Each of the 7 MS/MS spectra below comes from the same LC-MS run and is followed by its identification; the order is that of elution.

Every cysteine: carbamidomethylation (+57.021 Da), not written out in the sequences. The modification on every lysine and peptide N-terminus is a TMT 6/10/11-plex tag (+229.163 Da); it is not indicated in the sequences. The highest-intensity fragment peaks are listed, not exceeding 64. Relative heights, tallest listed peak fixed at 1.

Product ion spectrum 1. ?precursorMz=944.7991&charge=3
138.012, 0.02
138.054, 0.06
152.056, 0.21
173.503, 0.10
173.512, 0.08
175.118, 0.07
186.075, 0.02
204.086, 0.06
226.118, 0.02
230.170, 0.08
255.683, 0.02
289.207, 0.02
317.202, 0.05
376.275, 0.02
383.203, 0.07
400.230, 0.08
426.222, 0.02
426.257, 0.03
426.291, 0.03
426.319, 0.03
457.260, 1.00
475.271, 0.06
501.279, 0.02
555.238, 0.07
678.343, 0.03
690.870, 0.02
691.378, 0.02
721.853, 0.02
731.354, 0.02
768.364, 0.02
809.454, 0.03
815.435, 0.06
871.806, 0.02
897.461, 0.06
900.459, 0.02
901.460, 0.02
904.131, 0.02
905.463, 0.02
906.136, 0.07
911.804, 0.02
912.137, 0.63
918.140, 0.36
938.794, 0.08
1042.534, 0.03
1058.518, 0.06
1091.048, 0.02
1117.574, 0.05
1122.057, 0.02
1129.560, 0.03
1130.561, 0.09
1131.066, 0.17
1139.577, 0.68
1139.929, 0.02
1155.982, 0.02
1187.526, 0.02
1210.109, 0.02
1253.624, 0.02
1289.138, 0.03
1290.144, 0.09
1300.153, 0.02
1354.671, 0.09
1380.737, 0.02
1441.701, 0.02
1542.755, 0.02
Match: SGT[Phospho]PPRQGSITSPQANEQSVTPQR
Confidence: 95%
Not ruled out: -
Explained intensity: 68%
Identified fragments:
mz,ion
457.260,b3-H3PO4
1139.577,y21^2
912.137,p-H3PO4^3
1131.066,y21-NH3^2
1130.561,y21-H2O^2
1354.671,y12
230.170,whole tag
938.794,p-H2O^3
400.230,y3
175.118,y1
383.203,y3-NH3
555.238,b3
1058.518,y9
815.435,y7
1117.574,b20-H3PO4^2
317.202,b1
1042.534,y19^2
1129.560,y10
691.378,b12-H3PO4^2+i
226.118,int. PQ
731.354,b12-NH3^2
1091.048,y20^2
1380.737,b12-H3PO4
501.279,y4
1441.701,y13
690.870,b12-H3PO4^2
1542.755,y14
900.459,y17^2
289.207,a1

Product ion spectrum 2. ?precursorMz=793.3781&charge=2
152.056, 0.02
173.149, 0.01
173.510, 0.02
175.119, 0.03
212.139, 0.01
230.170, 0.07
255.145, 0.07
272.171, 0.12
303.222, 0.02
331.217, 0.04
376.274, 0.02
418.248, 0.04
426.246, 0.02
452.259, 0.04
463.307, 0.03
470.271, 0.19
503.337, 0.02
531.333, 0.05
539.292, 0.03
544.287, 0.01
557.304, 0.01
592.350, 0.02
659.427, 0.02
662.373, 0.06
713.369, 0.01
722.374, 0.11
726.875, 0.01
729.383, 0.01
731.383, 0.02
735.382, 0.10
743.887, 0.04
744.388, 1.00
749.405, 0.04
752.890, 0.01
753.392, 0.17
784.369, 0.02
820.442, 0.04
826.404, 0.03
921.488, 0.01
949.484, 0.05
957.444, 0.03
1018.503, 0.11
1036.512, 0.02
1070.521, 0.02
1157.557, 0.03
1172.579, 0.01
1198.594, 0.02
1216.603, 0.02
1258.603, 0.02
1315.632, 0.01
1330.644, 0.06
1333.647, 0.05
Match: TSLMSAES[Phospho]PTPR
Confidence: 90%
Not ruled out: TSLMSAESPT[Phospho]PR 5%
Localization is not certain.
Explained intensity: 71%
Identified fragments under the best match:
mz,ion
744.388,p-H3PO4^2
470.271,y4
272.171,y2
1018.503,b8-H3PO4
230.170,whole tag
255.145,y2-NH3
662.373,b4
949.484,b7
531.333,b3
820.442,b6
749.405,b5
331.217,b1
452.259,y4-H2O
418.248,b2
1157.557,y11-H3PO4
539.292,y5-H3PO4
826.404,y8-H3PO4
175.119,y1
957.444,y9-H3PO4
303.222,a1
1216.603,b10-H3PO4
503.337,a3
784.369,p-H2O^2
1070.521,y10-H3PO4
921.488,a7

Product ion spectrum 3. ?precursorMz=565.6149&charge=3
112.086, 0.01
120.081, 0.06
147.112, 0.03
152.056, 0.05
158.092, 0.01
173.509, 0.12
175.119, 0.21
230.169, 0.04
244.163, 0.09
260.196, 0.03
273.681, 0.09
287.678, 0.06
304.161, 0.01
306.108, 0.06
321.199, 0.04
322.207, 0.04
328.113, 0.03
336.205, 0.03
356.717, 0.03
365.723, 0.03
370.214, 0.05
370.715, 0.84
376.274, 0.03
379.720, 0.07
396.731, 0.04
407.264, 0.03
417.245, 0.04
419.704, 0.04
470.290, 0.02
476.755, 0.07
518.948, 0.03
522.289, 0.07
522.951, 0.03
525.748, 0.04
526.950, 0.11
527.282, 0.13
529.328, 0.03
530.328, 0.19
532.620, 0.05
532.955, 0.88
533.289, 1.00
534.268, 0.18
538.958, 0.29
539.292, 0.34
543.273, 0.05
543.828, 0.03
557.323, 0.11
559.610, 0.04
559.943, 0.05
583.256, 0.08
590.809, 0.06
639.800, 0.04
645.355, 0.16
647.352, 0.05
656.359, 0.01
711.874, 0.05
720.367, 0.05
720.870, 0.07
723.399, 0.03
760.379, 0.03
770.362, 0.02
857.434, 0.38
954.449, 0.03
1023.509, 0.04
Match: TRSPS[Phospho]PDDILER
Confidence: 99%
Not ruled out: -
Explained intensity: 69%
Identified fragments:
mz,ion
533.289,p-H3PO4^3+i
532.955,p-H3PO4^3
370.715,b5-H3PO4^2
857.434,y7
175.119,y1
530.328,y4
534.268,b8-H3PO4^2
645.355,y5
557.323,b3-NH3
244.163,b2^2
583.256,b8^2
476.755,b7-H3PO4^2
287.678,b3^2
590.809,b9-H3PO4^2
647.352,b10-H3PO4^2
711.874,b11-H3PO4^2
559.943,p-NH3^3
1023.509,y9-H3PO4
419.704,b5^2
230.169,whole tag
417.245,y3
639.800,b9^2
525.748,b7^2
559.610,p-H2O^3
328.113,int. PDD
760.379,y6
336.205,b4^2
470.290,b2-NH3
304.161,y2
112.086,R-NH3 immonium
158.092,y1-NH3

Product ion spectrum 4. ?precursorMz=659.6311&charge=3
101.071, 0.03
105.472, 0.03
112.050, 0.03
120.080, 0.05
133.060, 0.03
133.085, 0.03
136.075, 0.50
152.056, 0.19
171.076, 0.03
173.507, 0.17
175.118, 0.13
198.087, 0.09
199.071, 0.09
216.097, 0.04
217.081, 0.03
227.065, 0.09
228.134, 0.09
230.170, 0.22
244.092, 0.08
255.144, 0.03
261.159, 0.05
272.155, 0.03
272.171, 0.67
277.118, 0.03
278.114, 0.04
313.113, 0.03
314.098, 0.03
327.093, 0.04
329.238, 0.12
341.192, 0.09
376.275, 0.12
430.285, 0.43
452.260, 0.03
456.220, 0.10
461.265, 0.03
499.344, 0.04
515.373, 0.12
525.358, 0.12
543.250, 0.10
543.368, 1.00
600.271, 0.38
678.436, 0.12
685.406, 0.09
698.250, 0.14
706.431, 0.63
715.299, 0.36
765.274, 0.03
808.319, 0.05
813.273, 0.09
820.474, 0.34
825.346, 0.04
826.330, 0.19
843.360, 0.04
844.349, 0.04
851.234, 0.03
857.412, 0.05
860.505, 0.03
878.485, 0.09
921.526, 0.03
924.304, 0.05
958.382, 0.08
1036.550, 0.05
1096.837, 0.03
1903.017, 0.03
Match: VTLYNTDQDGSDS[Phospho]PR
Confidence: 99%
Not ruled out: -
Explained intensity: 77%
Identified fragments:
mz,ion
543.368,b3
272.171,y2
706.431,b4
136.075,Y immonium
430.285,b2
600.271,y6-H3PO4
715.299,y7-H3PO4
820.474,b5
230.170,whole tag
698.250,y6
175.118,y1
329.238,b1
525.358,b3-H2O
515.373,a3
678.436,a4
543.250,y5-H3PO4
456.220,y4-H3PO4
199.071,int. TD-H2O
813.273,y7
198.087,int. NT-H2O
341.192,y3-H3PO4
958.382,y9-H3PO4
244.092,int. DQ
1036.550,b7
924.304,y8-NH3
278.114,int. YN
843.360,y8-H3PO4
216.097,int. NT
921.526,b6
255.144,y2-NH3
101.071,Q immonium
217.081,int. TD

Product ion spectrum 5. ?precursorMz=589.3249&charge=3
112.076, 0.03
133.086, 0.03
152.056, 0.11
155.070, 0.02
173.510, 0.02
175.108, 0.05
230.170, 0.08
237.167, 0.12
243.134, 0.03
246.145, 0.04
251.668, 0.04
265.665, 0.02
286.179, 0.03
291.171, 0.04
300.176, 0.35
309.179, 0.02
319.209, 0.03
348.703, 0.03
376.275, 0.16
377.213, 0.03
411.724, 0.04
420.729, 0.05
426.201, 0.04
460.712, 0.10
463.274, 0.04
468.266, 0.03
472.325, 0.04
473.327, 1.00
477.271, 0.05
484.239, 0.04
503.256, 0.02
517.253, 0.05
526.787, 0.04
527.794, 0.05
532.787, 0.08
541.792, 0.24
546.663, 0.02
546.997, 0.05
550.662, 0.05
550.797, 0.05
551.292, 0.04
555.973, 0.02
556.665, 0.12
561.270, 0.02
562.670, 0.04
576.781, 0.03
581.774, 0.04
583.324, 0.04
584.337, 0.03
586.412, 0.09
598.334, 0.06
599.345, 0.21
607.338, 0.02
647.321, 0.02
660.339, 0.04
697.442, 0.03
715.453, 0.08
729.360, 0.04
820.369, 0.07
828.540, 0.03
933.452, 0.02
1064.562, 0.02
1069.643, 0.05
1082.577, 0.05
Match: RGSS[Phospho]PGSLEIPK
Confidence: 98%
Not ruled out: -
Explained intensity: 70%
Identified fragments:
mz,ion
473.327,y2
300.176,b4-H3PO4^2
541.792,b9-H3PO4^2
599.345,b4-H3PO4
376.275,y1
237.167,y2^2
556.665,p-H3PO4^3
460.712,b7-H2O^2
586.412,y3
715.453,y4
230.170,whole tag
598.334,b10-H3PO4^2
517.253,b8-H2O^2
420.729,b7-H3PO4^2
477.271,b8-H3PO4^2
1082.577,b9-H3PO4
1069.643,y8
484.239,int. PGSLE
426.201,b6^2
583.324,p-H2O^3
581.774,b9-H2O^2
377.213,b6-H3PO4^2
348.703,b5-H3PO4^2
243.134,int. LE
828.540,y5
697.442,y4-H2O
265.665,b3^2
647.321,b10^2

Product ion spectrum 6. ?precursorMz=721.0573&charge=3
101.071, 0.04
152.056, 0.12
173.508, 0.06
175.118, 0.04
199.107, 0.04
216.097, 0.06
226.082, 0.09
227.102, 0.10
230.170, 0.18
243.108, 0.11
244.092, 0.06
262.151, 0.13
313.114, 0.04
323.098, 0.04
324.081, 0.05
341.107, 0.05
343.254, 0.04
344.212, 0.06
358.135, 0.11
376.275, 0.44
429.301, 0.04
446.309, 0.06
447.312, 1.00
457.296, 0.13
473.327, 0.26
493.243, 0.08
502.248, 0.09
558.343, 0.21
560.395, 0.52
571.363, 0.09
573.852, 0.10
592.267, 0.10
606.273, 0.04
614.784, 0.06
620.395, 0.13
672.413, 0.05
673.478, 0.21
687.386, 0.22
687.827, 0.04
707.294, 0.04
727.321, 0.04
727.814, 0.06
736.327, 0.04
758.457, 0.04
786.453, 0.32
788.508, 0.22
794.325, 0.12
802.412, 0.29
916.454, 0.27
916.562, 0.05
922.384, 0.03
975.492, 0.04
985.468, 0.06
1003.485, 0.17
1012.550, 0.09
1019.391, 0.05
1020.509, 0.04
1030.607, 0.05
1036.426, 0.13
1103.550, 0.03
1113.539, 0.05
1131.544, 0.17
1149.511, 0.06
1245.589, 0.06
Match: NLTEDNSQNQDLIAK
Confidence: 99%
Not ruled out: -
Explained intensity: 62%
Identified fragments:
mz,ion
447.312,y2
560.395,y3
376.275,y1
802.412,b5
916.454,b6
687.386,b4
788.508,y5
673.478,y4
558.343,b3
230.170,whole tag
1131.544,b8
1003.485,b7
457.296,b2
358.135,int. NQD
243.108,int. QN
985.468,b7-H2O
244.092,int. QD
1245.589,b9
344.212,b1
216.097,int. SQ
916.562,y6
1113.539,b8-H2O
1030.607,y7
429.301,a2
975.492,a7
101.071,Q immonium
1103.550,a8
Apparently also in the isolation window: LLDTNPEINQSDSQDSR (3+, m/z 721.02): y1 175.118, y2 262.151, b3 571.363, y5 592.267, b4 672.413, y6 707.294, b5 786.453, y7 794.325, y8 922.384, b7 1012.550, y9 1036.426, y10 1149.511

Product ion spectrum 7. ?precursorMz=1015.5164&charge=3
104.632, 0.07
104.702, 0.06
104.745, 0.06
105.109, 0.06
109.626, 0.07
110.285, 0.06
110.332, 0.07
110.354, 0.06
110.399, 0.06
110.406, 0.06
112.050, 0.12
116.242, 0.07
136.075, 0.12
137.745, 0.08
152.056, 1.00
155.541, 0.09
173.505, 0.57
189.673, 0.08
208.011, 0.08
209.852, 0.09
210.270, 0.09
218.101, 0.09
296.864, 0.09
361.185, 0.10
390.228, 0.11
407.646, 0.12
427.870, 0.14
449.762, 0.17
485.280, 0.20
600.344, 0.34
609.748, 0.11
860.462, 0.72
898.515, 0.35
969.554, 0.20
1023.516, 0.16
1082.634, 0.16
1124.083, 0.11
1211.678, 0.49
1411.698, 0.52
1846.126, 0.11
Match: LLQEGQALEYVCPSGFYPYPVQTR
Confidence: 90%
Not ruled out: -
Explained intensity: 45%
Identified fragments:
mz,ion
860.462,y7
1411.698,y12
1211.678,b9
898.515,b6
600.344,y5
485.280,y4-H2O
969.554,b7
1082.634,b8
1023.516,y8
136.075,Y immonium

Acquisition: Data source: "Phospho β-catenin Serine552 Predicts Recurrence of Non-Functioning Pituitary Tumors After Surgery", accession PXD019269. Sampled organism(s): Homo sapiens. SDS lysis of frozen tumour tissue, pooling per subgroup, trypsin digestion, TMT 4-plex labelling, basic pH RP fractionation into 12 fractions, TiO2 phosphopeptide enrichment; nanoLC-MS/MS on Orbitrap Fusion/Velos, HCD, data-dependent. Sample conditions: material: pituitary tumour tissue; clinical group: non-functioning pituitary tumour; extract: TiO2 phosphopeptide enrichment; tmt channels: non-invasive/non-recurrent (126), invasive (127, 129), recurrent (130); fraction: bRPLC fraction 3. The protease used was trypsin. The fragments were produced by HCD.